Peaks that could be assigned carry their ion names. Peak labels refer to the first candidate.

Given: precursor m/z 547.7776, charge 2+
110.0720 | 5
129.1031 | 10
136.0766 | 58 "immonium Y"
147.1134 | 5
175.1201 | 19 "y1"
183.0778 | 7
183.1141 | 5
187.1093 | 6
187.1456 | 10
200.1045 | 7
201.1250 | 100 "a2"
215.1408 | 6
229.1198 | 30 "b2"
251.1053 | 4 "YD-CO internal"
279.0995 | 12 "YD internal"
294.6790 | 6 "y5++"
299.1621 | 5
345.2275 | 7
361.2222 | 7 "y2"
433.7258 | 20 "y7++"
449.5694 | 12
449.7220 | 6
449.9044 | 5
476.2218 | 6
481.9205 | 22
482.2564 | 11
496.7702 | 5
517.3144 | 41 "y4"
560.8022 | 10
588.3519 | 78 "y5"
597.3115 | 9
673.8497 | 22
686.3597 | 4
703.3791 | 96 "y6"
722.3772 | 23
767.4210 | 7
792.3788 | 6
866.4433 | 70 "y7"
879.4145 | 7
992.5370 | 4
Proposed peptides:
#1 DLYDAGVK(cm)R, 0.75

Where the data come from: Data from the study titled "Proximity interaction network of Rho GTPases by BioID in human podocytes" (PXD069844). This sample is of Homo sapiens origin. The sample: material: immortalized podocytes, streptavidin pulldown; treatment: BioID bait Rac1; genotype: wild type. Digestion was done with trypsin. The spectra were recorded on Orbitrap Fusion.